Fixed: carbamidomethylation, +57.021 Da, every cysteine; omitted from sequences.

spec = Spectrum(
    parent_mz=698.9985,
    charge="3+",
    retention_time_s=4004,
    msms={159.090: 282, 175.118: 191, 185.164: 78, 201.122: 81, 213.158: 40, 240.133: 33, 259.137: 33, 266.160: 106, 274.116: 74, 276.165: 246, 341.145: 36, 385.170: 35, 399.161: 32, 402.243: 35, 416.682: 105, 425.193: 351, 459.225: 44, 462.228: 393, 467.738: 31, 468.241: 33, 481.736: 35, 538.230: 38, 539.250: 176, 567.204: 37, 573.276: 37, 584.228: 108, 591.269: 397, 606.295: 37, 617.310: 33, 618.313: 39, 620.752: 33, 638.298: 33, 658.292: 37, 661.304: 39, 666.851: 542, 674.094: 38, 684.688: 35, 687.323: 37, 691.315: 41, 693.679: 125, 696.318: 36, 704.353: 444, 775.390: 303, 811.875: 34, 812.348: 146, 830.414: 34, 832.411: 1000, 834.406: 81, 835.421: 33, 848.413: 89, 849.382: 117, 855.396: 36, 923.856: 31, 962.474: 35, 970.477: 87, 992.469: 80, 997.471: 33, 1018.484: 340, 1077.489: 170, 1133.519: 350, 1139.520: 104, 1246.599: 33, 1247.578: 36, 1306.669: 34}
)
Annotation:
| m/z | ion |
|---|---|
| 175.118 | y1+ +R |
| 276.165 | y2+ +T |
| 462.228 | y4+ +GE |
| 591.269 | y5+ +E |
| 704.353 | y6+ +L |
| 775.390 | y7+ +A |
| 832.411 | y8+ +G |
| 1018.484 | y9+ +W |
| 1133.519 | y10+ +D |
| 1246.599 | y11+ +I |
| 266.160 | b2+ +HK |
| 606.295 | b5+ +PEN |
| 849.382 | b7+ +QD |
| 425.193 | b7++ |
| 481.736 | b8++ +I |
| 1077.489 | b9+ +D |
| 539.250 | b9++ |
| 696.318 | b12++ +WGA |
| 259.137 | y2-NH3+ |
| 687.323 | y6-NH3+ |
| 416.682 | b7-NH3++ |
| 341.145 | internal-PEN |
| 584.228 | internal-PENQD |
| 159.090 | W immonium |
Peptide matches:
- HKPENQDIDWGALEGETR [99%]
Modified residues: none | Precursor error: -1.4 ppm | Share of listed intensity explained: 68% | Source protein: Plastin-2 (LCP1, P13796) | Observed mass: 2093.974 Da | Order taken from the database: H1-K2, P3-N5, Q6-D7, G15-E16

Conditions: Taxon: Homo sapiens. Sample details: material: monocyte culture supernatant (secretome); method: SDS-PAGE in-gel digest, nanoLC-MS/MS Q Exactive HCD, label-free. Spectra were acquired by HCD fragmentation.